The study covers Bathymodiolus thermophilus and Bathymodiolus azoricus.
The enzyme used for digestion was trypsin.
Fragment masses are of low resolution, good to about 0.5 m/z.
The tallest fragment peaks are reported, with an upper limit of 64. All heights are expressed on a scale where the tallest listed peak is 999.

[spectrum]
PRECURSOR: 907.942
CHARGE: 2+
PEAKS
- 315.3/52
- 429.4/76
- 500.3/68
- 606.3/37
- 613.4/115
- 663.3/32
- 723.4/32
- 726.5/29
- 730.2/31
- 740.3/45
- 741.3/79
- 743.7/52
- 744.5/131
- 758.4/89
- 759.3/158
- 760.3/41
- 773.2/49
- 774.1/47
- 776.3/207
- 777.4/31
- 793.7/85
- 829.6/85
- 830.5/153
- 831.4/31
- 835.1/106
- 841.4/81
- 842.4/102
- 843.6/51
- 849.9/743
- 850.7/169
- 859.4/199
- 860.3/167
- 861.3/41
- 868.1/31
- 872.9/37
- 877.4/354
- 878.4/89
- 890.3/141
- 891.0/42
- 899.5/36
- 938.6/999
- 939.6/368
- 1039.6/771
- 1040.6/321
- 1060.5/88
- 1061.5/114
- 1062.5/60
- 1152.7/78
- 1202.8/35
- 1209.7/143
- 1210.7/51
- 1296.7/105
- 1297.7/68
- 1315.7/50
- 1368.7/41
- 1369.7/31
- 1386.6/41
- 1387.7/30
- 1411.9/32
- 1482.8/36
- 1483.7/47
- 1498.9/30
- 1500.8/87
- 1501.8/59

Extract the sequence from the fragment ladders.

The precursor at m/z 907.942, charge 2+, has a neutral mass of 1813.869 Da.

y ladder, starting at 19.018 for water plus a proton, read from the C-terminus:
y? 315.3: +296.3 = an open gap
y? 429.4: +114.1 = N
y? 500.3: +70.9 = A
y? 613.4: +113.1 = L/I
y? 726.5: +113.1 = L/I
y? 841.4: +114.9 = D
y? 938.6: +97.2 = P
y? 1039.6: +101.0 = T
y? 1152.7: +113.1 = L/I
y? 1209.7: +57.0 = G
y? 1296.7: +87.0 = S
y? 1411.9: +115.2 = D
y? 1498.9: +87.0 = S
Subtracting the last y ion from MH+: 316.0 = an open gap

b ions, from the N-terminus, starting at a proton (1.007):
b? 606.3: +605.3 = an open gap
b? 663.3: +57.0 = G
b? 776.3: +113.0 = L/I
b? 877.4: +101.1 = T
b? 1315.7: +438.3 = an open gap
b? 1386.6: +70.9 = A
b? 1500.8: +114.2 = N
Going from the last b ion to the whole peptide (MH+ minus water): 296.1 = an open gap

Combined: <316.0>SDSGLTPDLLAN<296.3>. These steps give only the mass of each gap. Leu and Ile weigh the same, so both are written L.

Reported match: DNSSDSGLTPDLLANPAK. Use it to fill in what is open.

Gap 316.0 -> DNS (316.102)
Gap 296.3 -> PAK (296.185)
The whole peptide comes to 1813.869 Da, against 1813.869 measured.

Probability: 99%
Ions assigned: 938.6 is y9 | 1039.6 is y10 | 939.6 is y9+i | 877.4 is b9 | 1040.6 is y10+i | 776.3 is b8 | 859.4 is b9-H2O | 850.7 is y17^2 | 759.3 is b8-NH3 | 1209.7 is y12 | 613.4 is y6 | 1061.5 is a11 | 1296.7 is y13 | 758.4 is b8-H2O | 878.4 is b9+i | 1500.8 is b15 | 793.7 is y16^2 | 841.4 is y8 | 1152.7 is y11 | 429.4 is y4 | 500.3 is y5 | 1501.8 is b15+i | 315.3 is y3 | 1210.7 is y12+i | 1315.7 is b13 | 1483.7 is b15-NH3 | 1386.6 is b14 | 760.3 is b8-NH3+i | 1368.7 is b14-H2O | 606.3 is b6 | 1482.8 is b15-H2O | 1411.9 is y14 | 663.3 is b7 | 777.4 is b8+i | 1498.9 is y15 | 1387.7 is b14+i | 726.5 is y7